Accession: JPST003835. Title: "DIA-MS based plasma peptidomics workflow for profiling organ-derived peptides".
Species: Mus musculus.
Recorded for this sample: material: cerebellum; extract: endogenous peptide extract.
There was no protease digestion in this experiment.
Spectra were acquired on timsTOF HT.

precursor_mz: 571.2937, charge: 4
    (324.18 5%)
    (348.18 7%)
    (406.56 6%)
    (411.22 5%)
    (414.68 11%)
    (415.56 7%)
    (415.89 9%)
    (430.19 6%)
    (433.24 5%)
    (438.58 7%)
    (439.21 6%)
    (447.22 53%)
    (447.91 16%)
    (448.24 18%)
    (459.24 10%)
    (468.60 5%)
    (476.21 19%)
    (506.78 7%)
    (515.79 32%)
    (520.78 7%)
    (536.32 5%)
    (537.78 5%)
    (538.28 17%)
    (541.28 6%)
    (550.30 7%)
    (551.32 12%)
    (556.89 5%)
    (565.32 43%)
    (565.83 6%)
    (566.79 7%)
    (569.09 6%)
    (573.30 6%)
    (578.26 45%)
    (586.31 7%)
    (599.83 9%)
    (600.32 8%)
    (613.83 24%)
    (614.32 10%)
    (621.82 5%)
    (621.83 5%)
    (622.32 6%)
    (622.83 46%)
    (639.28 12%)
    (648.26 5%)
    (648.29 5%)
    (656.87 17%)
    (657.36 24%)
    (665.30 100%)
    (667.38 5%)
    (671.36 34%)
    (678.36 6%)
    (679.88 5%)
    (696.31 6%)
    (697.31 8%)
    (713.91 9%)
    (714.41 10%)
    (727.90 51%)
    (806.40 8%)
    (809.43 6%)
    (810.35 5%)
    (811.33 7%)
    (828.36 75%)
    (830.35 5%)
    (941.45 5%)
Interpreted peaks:
y4	447.22
y5 +M	578.26
y6 +S	665.30
y7 +Y	828.36
y7^2	414.68
y8 +L	941.45
b4	439.21
b5 +V	538.28
b8^2 +HNK	459.24
b9^2 +L	515.79
b10^2 +V	565.32
b11^2 +D	622.83
b11^3	415.56
b12^2 +P	671.36
b12^3	447.91
b13^2 +L	727.90
b14^2 +Y	809.43
y4-NH3	430.19
y6-NH3	648.26
y7-H2O	810.35
y7-NH3	811.33
b9-H2O^2	506.78
b11-H2O^2	613.83
b11-NH3^2	614.32
a4	411.22
prec-H2O^4	566.79
int(SMKE)	476.21
b11^3 isotope	415.89
b12^3 isotope	448.24
Sequence: GLMHVHNKLVDPLYSMKEGN
ID confidence: 99%
Modified residues: none; Formula: C100H160N28O29S2; Precursor mass error: +4.8 ppm; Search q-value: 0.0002; Neutral mass: 2281.146 Da; Order not fixed by the main ion series: G1-H4, H6-K8, K17-N20